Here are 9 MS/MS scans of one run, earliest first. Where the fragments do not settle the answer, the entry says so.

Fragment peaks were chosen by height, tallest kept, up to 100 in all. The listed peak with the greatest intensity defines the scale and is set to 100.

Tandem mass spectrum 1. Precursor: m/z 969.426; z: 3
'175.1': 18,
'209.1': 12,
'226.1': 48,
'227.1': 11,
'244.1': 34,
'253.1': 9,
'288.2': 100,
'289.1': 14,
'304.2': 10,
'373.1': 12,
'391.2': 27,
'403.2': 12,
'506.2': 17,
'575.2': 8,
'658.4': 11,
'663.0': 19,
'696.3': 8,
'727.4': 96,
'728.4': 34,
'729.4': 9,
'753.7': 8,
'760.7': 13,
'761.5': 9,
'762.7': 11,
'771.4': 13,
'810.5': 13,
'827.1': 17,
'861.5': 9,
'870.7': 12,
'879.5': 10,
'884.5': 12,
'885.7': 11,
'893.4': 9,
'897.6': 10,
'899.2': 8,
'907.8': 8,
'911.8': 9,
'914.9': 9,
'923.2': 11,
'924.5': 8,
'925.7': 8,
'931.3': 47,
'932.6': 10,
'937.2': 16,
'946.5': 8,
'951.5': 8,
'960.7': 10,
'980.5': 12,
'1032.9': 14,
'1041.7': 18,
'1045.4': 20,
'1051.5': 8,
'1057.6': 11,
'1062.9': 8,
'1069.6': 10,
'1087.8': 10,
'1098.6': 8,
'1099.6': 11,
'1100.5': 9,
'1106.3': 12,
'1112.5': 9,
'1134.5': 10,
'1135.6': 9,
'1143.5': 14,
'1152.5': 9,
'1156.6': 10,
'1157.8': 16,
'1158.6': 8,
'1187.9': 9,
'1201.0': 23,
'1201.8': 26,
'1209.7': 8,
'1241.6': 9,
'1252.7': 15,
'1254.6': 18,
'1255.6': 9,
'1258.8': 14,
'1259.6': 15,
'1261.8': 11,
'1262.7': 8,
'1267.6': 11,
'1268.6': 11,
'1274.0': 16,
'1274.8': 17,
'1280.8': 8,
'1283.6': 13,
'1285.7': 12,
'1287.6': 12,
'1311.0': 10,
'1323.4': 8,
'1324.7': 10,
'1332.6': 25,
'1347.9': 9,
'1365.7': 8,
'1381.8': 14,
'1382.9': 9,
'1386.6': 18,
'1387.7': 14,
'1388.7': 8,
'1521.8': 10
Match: DKFDSCSFDLEVHESTGTT[+79.9663]PNIDIR
Estimated confidence: possible
Other candidates: DKFDSCSFDLEVHES[+79.9663]TGTTPNIDIR (unlikely); DKFDSCSFDLEVHESTGT[+79.9663]TPNIDIR (unlikely); DKFDSCSFDLEVHEST[+79.9663]GTTPNIDIR (unlikely)
The doubt is over which residue is modified.
Identified fragments (top candidate): y1 (175.1), b2-H2O (226.1), b2 (244.1), y2 (288.2), b3 (391.2), y3 (403.2), b4 (506.2), b6 (696.3), y6 (727.4), y6 isotope (728.4), b13++ (762.7), y14++ or y7-H3PO4 (810.5), b14++ (827.1), b15-H2O++ (861.5), b15++ (870.7), y16++ or y24+++ (931.3), b19-H3PO4++ (1041.7), b9 (1045.4), y10-H3PO4 (1069.6), y19++ (1106.3), y11-H3PO4 (1156.6), y20++ (1157.8), y21++ (1201.0), y22-H3PO4++ (1209.7), b22++ (1252.7), y11 (1254.6), y11 isotope (1255.6), y22++ (1258.8), b11 (1287.6), y12-H2O (1365.7), b12 (1386.6), b12 isotope (1387.7), y14-H3PO4 (1521.8)

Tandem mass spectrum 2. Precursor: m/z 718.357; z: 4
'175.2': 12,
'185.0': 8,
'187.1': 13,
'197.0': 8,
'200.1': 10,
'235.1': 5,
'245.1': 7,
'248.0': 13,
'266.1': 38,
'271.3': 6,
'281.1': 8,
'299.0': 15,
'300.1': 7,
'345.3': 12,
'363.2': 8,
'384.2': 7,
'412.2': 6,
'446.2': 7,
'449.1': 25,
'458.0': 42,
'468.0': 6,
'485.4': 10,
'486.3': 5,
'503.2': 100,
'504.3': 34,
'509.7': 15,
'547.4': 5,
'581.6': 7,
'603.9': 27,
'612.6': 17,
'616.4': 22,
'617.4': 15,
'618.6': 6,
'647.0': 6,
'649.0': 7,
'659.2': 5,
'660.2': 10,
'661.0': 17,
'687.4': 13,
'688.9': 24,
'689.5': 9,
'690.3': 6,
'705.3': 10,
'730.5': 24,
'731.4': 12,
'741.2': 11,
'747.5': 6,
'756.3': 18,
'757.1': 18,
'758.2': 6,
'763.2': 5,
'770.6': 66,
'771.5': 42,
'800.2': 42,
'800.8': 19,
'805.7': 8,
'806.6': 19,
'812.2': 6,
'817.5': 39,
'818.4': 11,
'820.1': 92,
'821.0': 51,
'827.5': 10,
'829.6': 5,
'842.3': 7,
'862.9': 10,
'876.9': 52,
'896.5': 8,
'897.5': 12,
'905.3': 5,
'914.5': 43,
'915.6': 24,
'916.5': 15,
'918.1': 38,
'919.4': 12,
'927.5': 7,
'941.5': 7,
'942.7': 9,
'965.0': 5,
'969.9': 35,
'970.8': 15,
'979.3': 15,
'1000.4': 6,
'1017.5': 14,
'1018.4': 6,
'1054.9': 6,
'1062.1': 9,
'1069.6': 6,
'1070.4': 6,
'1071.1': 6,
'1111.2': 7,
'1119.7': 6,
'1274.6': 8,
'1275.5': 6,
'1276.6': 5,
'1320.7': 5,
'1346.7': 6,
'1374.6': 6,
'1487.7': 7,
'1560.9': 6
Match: AGHPFMWNQHLGYVLTCPSNLGTGLR selected as M+1
Estimated confidence: probable
Identified fragments: y1 (175.2), b3 (266.1), y2-NH3 (271.3), y3 (345.3), b4 (363.2), y4 (446.2), y9++ (458.0), y5 (503.2), y5 isotope (504.3), y10++ (509.7), b10++ (603.9), y6 (616.4), b11++ (660.2), b12++ (688.9), y7 (730.5), y7 isotope (731.4), y14++ (747.5), b13++ (770.6), y8 (817.5), y8 isotope (818.4), b14++ (820.1), b7 (827.5), b15++ (876.9), y9-H2O (896.5), y9-NH3 (897.5), y9 (914.5), y9 isotope (915.6), b16-H2O++ (918.1), b8 (941.5), y18++ (965.0), b17-H2O++ or b17-NH3++ (969.9), y10 (1017.5), y10 isotope (1018.4), b9 (1069.6)

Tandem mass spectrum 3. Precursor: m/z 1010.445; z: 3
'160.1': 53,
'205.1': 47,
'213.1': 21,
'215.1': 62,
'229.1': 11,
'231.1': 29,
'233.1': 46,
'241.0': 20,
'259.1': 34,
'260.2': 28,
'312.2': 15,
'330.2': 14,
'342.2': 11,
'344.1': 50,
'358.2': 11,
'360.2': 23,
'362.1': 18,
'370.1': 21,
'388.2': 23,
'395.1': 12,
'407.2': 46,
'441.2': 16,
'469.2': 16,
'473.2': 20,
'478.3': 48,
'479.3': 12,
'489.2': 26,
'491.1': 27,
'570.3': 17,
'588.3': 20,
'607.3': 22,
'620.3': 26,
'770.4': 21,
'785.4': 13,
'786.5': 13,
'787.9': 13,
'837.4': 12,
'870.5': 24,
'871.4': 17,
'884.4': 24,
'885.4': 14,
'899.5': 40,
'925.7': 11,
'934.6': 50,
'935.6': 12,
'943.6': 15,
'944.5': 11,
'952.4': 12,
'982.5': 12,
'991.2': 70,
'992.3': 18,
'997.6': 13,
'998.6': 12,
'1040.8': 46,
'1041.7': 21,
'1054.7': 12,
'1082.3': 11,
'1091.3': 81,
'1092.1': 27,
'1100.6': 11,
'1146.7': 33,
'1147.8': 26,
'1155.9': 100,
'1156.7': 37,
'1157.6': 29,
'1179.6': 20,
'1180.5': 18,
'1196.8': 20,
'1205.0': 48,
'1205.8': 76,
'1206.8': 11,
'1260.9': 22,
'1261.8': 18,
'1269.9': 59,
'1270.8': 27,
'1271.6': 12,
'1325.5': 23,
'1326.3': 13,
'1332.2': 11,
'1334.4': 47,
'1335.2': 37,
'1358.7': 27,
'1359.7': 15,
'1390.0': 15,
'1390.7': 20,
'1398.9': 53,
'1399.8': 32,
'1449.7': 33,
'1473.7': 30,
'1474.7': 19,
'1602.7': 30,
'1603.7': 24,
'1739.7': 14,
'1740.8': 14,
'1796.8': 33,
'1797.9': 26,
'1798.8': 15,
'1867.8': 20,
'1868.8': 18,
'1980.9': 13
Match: MTEEEVETVLAGHEDSN[+0.9840]GCINYEAFLK
Estimated confidence: possible
Identified fragments: a2 (205.1), b2-H2O (215.1), b2 (233.1), b3-H2O (344.1), b3 (362.1), y3 (407.2), b4-H2O (473.2), y4 (478.3), y4 isotope (479.3), b4 (491.1), y5 (607.3), b5 (620.3), y6 (770.4), y7 (884.4), y7 isotope (885.4), y16++ (899.5), y18++ (991.2), y8 (997.6), y19++ (1040.8), y20++ (1091.3), y9 (1100.6), y21++ (1155.9), y22++ (1205.8), y23++ (1269.9), y24++ (1334.4), y25++ (1398.9), y26++ (1449.7), b16-H2O (1739.7)

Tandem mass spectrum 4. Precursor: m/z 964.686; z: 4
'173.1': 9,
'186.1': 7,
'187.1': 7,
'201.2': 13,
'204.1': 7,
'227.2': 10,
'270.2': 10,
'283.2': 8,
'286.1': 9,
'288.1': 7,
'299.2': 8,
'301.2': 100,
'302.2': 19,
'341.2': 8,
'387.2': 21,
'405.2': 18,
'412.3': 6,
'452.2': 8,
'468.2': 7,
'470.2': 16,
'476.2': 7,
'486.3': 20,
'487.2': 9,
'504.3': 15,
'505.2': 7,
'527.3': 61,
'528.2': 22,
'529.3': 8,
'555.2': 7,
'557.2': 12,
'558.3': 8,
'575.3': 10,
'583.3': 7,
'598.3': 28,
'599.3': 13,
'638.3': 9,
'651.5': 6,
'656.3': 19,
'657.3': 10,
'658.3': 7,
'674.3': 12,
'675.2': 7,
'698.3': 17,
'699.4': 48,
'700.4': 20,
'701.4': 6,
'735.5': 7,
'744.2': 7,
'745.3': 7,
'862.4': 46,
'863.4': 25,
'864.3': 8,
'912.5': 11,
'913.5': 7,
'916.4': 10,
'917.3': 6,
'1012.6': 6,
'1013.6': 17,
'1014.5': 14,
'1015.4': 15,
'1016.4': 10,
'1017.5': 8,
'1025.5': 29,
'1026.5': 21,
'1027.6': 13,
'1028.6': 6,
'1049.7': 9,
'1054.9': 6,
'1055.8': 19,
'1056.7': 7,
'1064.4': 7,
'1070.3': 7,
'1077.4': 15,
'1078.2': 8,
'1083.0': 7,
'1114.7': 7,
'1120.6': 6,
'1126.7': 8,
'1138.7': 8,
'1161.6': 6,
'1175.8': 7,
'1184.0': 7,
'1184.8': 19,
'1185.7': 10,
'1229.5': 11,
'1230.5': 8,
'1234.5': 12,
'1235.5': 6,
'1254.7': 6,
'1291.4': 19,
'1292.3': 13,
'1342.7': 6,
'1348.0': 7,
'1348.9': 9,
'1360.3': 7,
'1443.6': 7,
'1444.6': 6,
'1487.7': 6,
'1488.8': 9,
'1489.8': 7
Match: VTCTVSTPDGAELDVDVVEN[+0.9840]HDGTFDIYYTAPEPGK
Estimated confidence: possible
Identified fragments: a2 (173.1), y2-H2O (186.1), y2-NH3 (187.1), b2 (201.2), y2 (204.1), y3-H2O (283.2), b3-H2O (286.1), y3 (301.2), b4-H2O (387.2), b4 (405.2), y4-H2O (412.3), b5-H2O (486.3), b5 (504.3), b5 isotope (505.2), y5 (527.3), y5 isotope (528.2), y6 (598.3), y6 isotope (599.3), b7-H2O (674.3), b7-H2O isotope (675.2), y7 (699.4), y7 isotope (700.4), y8 (862.4), y8 isotope (863.4), y9 (1025.5), y9 isotope (1026.5), y29+++ (1055.8), y19++ (1077.4), b21-H2O++ (1083.0), y10-H2O (1120.6), y10 (1138.7), b12 (1161.6), y21++ (1184.8), y22++ (1234.5), y24++ (1348.0), b15 or b28-H2O++ (1488.8)

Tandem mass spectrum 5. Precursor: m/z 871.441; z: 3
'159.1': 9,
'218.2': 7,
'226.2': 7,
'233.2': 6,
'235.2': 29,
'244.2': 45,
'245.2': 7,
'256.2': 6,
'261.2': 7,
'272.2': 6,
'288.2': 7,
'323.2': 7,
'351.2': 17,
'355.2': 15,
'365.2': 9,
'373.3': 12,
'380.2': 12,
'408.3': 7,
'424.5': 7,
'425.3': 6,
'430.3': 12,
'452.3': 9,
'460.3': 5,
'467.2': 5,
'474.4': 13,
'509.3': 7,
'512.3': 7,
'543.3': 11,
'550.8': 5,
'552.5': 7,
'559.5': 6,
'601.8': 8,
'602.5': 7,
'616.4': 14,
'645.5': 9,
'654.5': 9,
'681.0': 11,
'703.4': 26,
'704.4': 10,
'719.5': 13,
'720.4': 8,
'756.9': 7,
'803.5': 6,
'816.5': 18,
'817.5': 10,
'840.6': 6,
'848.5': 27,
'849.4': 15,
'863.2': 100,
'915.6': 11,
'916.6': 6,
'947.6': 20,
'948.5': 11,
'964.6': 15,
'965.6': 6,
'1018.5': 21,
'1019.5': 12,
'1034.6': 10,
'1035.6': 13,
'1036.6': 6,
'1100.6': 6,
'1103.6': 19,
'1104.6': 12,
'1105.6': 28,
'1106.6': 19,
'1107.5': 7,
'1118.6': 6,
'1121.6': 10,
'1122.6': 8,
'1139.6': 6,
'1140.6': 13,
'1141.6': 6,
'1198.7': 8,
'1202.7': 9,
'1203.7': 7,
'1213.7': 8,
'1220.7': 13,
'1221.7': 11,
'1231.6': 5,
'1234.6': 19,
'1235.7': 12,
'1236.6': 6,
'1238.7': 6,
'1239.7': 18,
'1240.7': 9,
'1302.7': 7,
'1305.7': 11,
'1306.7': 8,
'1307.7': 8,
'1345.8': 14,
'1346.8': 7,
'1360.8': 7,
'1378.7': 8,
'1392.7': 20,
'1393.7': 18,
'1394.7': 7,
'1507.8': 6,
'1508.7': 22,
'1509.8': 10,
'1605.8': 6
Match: PGPVTGPIEVSSVSAESCVLSWGEPK
Estimated confidence: probable
Identified fragments: Imm-W (159.1), y2-H2O (226.2), y2 (244.2), a4 (323.2), b4 (351.2), y3-H2O (355.2), y3 (373.3), y4 (430.3), b5 (452.3), b10++ (474.4), b6 (509.3), y5 (616.4), b14-H2O++ (645.5), b14++ (654.5), b15-H2O++ (681.0), y6 (703.4), y6 isotope (704.4), b8 (719.5), b8 isotope (720.4), y7 (816.5), y7 isotope (817.5), b18-H2O++ (840.6), b9 (848.5), y8 (915.6), y8 isotope (916.6), b10 or y18++ (947.6), y9 (1018.5), y9 isotope (1019.5), b11 (1034.6), b12-H2O (1103.6), b12-H2O isotope (1104.6), y10 (1105.6), y10 isotope (1106.6), b12 (1121.6), b13-H2O (1202.7), b13-H2O isotope (1203.7), b13 (1220.7), b13 isotope (1221.7), y11 (1234.6), y11 isotope (1235.7), y12 (1305.7), y12 isotope (1306.7), b14 (1307.7), b15-H2O (1360.8), b15 (1378.7), y13 (1392.7), y13 isotope (1393.7), b16 (1507.8)

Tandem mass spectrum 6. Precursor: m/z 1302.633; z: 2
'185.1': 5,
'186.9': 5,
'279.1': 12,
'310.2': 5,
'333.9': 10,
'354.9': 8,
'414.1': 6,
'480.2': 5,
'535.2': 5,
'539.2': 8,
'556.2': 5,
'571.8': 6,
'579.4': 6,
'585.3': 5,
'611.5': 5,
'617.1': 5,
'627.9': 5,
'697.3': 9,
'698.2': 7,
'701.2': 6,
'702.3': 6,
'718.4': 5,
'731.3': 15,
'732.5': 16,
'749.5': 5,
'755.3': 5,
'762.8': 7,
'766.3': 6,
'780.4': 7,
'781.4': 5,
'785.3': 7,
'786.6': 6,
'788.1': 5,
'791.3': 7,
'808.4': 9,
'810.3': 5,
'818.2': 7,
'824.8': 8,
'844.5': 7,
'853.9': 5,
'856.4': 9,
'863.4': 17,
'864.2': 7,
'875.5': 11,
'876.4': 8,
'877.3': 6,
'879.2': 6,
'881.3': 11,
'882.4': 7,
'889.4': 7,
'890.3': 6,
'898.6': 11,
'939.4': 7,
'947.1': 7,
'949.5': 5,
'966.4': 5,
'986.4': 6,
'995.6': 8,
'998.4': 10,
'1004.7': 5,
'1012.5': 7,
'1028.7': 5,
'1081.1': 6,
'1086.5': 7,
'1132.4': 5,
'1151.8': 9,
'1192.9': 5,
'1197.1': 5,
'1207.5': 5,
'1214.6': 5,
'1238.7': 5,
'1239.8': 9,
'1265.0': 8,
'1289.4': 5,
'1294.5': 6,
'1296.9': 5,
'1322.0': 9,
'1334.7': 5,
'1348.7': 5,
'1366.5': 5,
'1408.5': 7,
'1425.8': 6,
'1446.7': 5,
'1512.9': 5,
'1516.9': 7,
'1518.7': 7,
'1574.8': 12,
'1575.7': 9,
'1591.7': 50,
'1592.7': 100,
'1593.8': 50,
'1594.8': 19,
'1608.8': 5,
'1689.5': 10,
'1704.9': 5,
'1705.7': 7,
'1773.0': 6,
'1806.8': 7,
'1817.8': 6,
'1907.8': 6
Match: YSFWLTTIPEQSFQ[Deamidated]GSPSADTLK
Estimated confidence: probable
Explained intensity: 33%; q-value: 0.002
Identified fragments: a4 (556.2), b5 (697.3), y7 (731.3), b6-H2O (780.4), y8 (818.2), y9 (875.5), y9 isotope (876.4), b7-H2O (881.3), b7-H2O isotope (882.4), y10-H2O (986.4), b8 (1012.5), y11 (1151.8), y15-H2O (1574.8), y15-H2O isotope (1575.7), y15 (1592.7), y15 isotope (1593.8), y16 (1705.7), y17 (1806.8), y18 (1907.8)

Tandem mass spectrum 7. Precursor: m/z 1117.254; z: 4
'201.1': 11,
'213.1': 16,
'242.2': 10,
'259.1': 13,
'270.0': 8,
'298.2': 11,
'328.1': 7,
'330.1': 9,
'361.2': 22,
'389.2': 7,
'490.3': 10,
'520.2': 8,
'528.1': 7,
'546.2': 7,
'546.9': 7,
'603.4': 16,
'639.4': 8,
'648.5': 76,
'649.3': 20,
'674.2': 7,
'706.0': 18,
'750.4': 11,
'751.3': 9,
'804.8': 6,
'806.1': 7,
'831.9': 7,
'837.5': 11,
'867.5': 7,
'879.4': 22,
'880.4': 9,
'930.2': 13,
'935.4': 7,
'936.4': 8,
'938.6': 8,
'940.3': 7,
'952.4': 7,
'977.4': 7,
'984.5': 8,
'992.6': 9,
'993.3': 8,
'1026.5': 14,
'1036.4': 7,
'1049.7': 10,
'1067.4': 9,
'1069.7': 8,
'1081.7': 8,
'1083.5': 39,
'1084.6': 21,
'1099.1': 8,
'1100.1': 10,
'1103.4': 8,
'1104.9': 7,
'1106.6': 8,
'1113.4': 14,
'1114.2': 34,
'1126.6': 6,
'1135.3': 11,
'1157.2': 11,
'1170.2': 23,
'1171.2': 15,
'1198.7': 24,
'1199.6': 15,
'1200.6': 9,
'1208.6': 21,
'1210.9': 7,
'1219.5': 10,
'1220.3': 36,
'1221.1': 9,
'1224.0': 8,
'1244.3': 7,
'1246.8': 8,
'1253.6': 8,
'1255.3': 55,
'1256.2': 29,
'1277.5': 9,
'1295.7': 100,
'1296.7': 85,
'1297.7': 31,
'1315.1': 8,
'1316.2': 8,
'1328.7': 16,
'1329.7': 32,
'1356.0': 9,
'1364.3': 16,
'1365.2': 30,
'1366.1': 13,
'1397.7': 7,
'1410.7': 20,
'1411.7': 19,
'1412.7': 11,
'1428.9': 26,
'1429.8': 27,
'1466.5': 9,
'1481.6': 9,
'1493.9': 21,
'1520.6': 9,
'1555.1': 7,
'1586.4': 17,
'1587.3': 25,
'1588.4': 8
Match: LKPESMYETW[Dioxidation]EDDM[Oxidation]DGIHIVAFAEEADPDGFEFLETLK
Estimated confidence: likely
Other candidates: LKPESM[Dioxidation]YETWEDDM[Oxidation]DGIHIVAFAEEADPDGFEFLETLK (unlikely)
The doubt is over which residue is modified.
Identified fragments (top candidate): b2 (242.2), y3 (361.2), y4 (490.3), y5 (603.4), y11++ (648.5), y12++ (706.0), y6 (750.4), y14++ (806.1), y7 (879.4), y7 isotope (880.4), y8 (1026.5), y9 (1083.5), y9 isotope (1084.6), b19++ (1170.2), y10 (1198.7), y10 isotope (1199.6), b20++ (1219.5), b21++ (1255.3), y11 (1295.7), y11 isotope (1296.7), b22++ (1328.7), b23++ (1364.3), y12 (1410.7), y12 isotope (1411.7), b24++ (1428.9), y13 (1481.6), y27++ (1520.6), b27++ (1586.4)

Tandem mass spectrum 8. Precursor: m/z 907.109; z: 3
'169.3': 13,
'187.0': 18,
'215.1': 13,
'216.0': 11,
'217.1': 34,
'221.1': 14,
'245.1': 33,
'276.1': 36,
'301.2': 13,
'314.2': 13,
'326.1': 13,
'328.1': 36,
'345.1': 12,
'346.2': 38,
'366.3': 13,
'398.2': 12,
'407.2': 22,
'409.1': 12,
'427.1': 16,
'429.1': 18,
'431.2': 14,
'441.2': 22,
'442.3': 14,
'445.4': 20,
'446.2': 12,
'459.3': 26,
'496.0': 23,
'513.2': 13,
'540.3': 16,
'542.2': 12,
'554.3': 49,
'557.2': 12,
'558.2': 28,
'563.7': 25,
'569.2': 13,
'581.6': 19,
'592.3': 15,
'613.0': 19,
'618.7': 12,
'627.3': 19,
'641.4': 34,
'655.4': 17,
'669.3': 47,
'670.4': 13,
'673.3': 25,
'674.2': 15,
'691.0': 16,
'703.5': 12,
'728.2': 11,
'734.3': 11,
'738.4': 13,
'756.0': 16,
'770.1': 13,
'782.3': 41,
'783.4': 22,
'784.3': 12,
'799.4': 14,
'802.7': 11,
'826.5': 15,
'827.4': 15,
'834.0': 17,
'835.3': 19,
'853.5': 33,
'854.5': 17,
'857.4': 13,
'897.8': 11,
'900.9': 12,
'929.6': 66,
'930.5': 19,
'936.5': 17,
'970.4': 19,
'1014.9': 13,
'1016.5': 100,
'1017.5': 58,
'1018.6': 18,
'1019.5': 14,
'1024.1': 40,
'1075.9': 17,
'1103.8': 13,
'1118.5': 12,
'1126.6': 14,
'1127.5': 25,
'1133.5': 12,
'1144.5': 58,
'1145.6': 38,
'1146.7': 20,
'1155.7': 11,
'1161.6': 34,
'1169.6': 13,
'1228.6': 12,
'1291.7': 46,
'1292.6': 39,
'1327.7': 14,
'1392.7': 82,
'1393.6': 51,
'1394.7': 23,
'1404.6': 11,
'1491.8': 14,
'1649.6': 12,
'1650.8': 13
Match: IMTLVDPN[Deamidated]GQGTVTFQSFIDFMTR
Estimated confidence: probable
Explained intensity: 53%
Identified fragments: a2 (217.1), b2 (245.1), y2 (276.1), b3-H2O (328.1), b3 (346.2), y3 (407.2), a4 (431.2), b4 (459.3), b5-H2O (540.3), y4 (554.3), b5 (558.2), b13-H2O++ or b6-H2O (655.4), y5 (669.3), y5 isotope (670.4), b6 (673.3), y6 (782.3), y6 isotope (783.4), y7 (929.6), y7 isotope (930.5), y8 (1016.5), y8 isotope (1017.5), y18++ (1024.1), b11 (1127.5), y9 (1144.5), y9 isotope (1145.6), b12 (1228.6), y10 (1291.7), y10 isotope (1292.6), b13 (1327.7), y11 (1392.7), y11 isotope (1393.6), y12 (1491.8), y14 (1649.6), y14 isotope (1650.8)

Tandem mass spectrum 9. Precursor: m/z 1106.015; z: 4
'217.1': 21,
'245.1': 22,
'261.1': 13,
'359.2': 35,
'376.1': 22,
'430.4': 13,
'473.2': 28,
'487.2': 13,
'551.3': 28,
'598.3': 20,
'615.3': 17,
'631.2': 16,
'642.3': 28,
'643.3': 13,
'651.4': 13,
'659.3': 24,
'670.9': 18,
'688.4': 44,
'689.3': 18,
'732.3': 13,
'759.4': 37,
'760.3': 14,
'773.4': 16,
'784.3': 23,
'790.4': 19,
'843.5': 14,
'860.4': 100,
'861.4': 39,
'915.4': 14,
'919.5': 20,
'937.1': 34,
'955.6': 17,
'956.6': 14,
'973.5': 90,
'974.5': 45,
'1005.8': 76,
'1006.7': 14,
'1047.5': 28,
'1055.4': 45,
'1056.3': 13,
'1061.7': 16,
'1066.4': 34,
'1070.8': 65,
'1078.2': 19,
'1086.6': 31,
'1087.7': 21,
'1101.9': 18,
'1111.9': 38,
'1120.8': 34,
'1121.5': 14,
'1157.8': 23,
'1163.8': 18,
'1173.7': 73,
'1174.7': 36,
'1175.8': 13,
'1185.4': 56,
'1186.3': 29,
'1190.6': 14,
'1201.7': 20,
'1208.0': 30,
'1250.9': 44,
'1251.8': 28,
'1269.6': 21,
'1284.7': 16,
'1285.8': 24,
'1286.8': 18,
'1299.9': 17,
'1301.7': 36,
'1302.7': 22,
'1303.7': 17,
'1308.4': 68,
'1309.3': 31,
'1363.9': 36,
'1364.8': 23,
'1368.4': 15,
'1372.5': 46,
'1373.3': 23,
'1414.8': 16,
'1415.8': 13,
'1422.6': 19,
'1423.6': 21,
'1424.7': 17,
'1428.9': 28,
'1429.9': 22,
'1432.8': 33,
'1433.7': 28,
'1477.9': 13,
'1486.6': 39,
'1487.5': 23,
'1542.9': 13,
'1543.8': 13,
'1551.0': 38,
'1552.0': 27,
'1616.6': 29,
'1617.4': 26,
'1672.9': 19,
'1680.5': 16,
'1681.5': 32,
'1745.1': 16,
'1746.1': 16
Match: AAPFNNWMEGAMEDLQ[Deamidated]DMFIVHSIEEIQSLITAHEQFK
Estimated confidence: unlikely
Other candidates: AAPFNNWMEGAMEDLQDMFIVHSIEEIQSLITAHEQFK selected as M+1 (unlikely); AAPFNN[Deamidated]WMEGAMEDLQDMFIVHSIEEIQSLITAHEQFK (unlikely)
Identified fragments (top candidate): y4 (551.3), b6-NH3 (598.3), b6 (615.3), y11++ (651.4), y5 (688.4), y5 isotope (689.3), y6 (759.4), y6 isotope (760.3), a7 (773.4), b7-NH3 (784.3), y7 (860.4), y7 isotope (861.4), b8-NH3 (915.4), y16++ (937.1), y8 (973.5), y8 isotope (974.5), y17++ (1005.8), y18++ (1055.4), y9 (1086.6), y9 isotope (1087.7), y19++ (1111.9), y10 (1173.7), y10 isotope (1174.7), y20++ (1185.4), y21++ (1250.9), y11-NH3 (1284.7), y11 (1301.7), y11 isotope (1302.7), y22++ (1308.4), y23++ (1372.5), y12 (1414.8), y12 isotope (1415.8), y25-H2O++ (1477.9), y25++ (1486.6), y13 (1543.8), y14 (1672.9)

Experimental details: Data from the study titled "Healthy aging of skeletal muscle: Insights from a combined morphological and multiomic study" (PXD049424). Source organism: Homo sapiens. Experimental condition: material: skeletal muscle biopsy; clinical group: healthy (no neuromuscular disorder); extract: whole tissue protein lysate, tryptic digest. The protein sample was treated with trypsin for digestion. The instrument in this experiment was Orbitrap Fusion Lumos; ions were fragmented by HCD. Fragment m/z values are accurate only to about 0.5.